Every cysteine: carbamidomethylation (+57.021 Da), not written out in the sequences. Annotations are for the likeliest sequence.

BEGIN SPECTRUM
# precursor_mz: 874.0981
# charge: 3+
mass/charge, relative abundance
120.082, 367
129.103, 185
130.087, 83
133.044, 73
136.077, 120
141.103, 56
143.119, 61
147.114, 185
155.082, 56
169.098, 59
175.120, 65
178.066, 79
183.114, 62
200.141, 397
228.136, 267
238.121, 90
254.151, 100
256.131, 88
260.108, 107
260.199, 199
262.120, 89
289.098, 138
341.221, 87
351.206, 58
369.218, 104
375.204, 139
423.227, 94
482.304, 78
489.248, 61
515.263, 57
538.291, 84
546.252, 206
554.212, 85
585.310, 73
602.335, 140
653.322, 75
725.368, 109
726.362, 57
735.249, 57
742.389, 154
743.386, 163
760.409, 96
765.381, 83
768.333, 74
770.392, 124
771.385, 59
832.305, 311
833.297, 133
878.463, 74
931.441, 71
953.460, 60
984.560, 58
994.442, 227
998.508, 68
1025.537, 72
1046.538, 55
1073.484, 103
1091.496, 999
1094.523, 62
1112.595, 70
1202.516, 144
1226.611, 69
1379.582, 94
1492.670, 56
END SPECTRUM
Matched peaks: 120.082 -> immonium F, 129.103 -> y1-H2O, 130.087 -> y1-NH3, 133.044 -> immonium C(cam), 136.077 -> immonium Y, 141.103 -> int AP-CO, 147.114 -> y1, 155.082 -> int PG, 169.098 -> int AP, 200.141 -> a2, 228.136 -> b2, 238.121 -> int SAP-H2O, 256.131 -> int SAP, 260.199 -> y2, 262.120 -> int FN, 289.098 -> int CQ, 369.218 -> int LSAP, 375.204 -> b3, 482.304 -> int PGTII, 489.248 -> b4, 538.291 -> y4, 546.252 -> y9++, 554.212 -> int PPEDD, 585.310 -> b5-NH3, 602.335 -> b5, 653.322 -> y5, 735.249 -> int PEDDYD, 742.389 -> b7-H2O, 743.386 -> b7-NH3, 760.409 -> b7, 994.442 -> y8, 998.508 -> b10-NH3, 1073.484 -> y9-H2O, 1091.496 -> y9, 1202.516 -> y10-NH3, 1379.582 -> y11, 1492.670 -> y12
Leading candidate: NIFNLSAPGTIICQPPEDDYDLK, high
Chemical formula: C116H178N28O39S
Calculated mass: 2619.2527 Da
Explained intensity: 71%
Bonds covered: 13 of 22

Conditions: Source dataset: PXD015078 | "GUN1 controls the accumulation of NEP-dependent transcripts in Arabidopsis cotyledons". The sample was taken from Arabidopsis thaliana. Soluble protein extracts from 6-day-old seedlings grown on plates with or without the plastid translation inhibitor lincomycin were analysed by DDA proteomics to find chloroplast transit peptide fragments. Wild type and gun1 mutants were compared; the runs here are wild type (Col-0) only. The sample: strain: Col-0; genotype: wild type; material: seedlings (cotyledons); treatment: lincomycin; time: 6 days after sowing; extract: soluble protein fraction. The proteins underwent trypsin digestion. MS/MS acquired on Q Exactive.